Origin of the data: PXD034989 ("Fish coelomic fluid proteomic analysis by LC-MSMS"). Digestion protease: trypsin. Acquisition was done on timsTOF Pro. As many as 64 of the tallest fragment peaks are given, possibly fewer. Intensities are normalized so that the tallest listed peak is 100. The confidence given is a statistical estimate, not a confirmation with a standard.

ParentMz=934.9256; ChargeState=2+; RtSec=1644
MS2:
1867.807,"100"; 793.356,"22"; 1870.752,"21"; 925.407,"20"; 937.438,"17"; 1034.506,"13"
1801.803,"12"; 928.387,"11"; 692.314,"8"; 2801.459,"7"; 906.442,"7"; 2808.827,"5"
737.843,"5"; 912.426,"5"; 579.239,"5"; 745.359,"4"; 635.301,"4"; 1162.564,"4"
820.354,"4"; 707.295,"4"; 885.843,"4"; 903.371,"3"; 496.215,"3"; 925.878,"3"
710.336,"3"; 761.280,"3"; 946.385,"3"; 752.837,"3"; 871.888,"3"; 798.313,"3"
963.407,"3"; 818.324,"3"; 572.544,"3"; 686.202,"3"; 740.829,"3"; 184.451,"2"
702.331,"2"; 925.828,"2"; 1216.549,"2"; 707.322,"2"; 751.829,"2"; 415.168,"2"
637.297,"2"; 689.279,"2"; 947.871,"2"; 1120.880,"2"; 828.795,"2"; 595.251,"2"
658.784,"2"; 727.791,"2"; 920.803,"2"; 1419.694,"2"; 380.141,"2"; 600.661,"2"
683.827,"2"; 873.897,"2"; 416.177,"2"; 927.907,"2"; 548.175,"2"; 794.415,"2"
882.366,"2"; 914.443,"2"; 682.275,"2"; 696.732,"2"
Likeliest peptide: TYDAQQQQITGSNVC(+57.02)R
Match confidence: 99%
Competing matches: none close
Calculated mass: 1867.8483 Da; Error: -6.2 ppm; Intensity explained: 23%; Measured neutral mass: 1867.837 Da; Residues the ladder does not order: T1-D3, A4-Q5, S12-R16
Ion assignments: 635.301 y5 | 692.314 y6 +G | 793.356 y7 +T | 906.442 y8 +I | 1034.506 y9 +Q | 1162.564 y10 +Q | 745.359 y13++ +AQQ | 380.141 b3 +TYD | 579.239 b5 +AQ | 707.295 b6 +Q | 963.407 b8 +QQ | 637.297 y11-NH3++ | 689.279 b6-H2O | 818.324 b7-NH3 | 946.385 b8-NH3 | 1216.549 b11-H2O